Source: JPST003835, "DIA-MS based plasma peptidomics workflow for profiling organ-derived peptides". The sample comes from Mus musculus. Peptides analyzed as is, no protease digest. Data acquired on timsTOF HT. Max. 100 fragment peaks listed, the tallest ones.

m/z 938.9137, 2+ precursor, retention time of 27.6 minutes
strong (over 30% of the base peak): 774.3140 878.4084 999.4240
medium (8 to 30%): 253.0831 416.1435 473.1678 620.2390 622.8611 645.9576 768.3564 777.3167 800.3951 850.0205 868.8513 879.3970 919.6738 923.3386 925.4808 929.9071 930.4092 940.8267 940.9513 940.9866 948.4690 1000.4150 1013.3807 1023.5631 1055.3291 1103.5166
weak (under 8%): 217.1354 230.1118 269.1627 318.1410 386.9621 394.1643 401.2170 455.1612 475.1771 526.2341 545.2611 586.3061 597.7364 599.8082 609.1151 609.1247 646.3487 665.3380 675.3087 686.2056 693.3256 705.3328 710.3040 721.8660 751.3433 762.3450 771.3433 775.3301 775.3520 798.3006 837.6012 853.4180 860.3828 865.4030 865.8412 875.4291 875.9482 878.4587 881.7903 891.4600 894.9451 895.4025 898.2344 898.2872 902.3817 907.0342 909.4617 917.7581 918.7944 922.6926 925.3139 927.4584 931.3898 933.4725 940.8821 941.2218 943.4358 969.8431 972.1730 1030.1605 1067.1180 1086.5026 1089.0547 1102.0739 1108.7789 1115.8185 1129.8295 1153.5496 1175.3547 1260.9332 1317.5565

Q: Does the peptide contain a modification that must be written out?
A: Modified: yes (oxidation on M17).

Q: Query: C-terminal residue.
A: Methionine, M.

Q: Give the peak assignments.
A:
- y2, 253.0831
- b3-18, 318.1410
- y3, 416.1435
- y4-18, 455.1612
- y4, 473.1678
- y5, 620.2390
- b6-18, 675.3087
- b6, 693.3256
- y7, 774.3140
- b8-18, 860.3828
- b8, 878.4084
- y8, 902.3817
- precursor-18^2+, 929.9071
- precursor-17^2+, 930.4092
- y9, 999.4240
- b10-17, 1086.5026
- b10, 1103.5166

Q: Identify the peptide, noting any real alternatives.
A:
1. YTAPPYGQPQPGFGYSM(+15.99) (confidence 99%)

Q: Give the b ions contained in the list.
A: b6, b8 and b10.

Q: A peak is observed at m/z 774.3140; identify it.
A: The annotation at m/z 774.3140 is y7, which stands for the last 7 residues (PGFGYSM), charge 1+.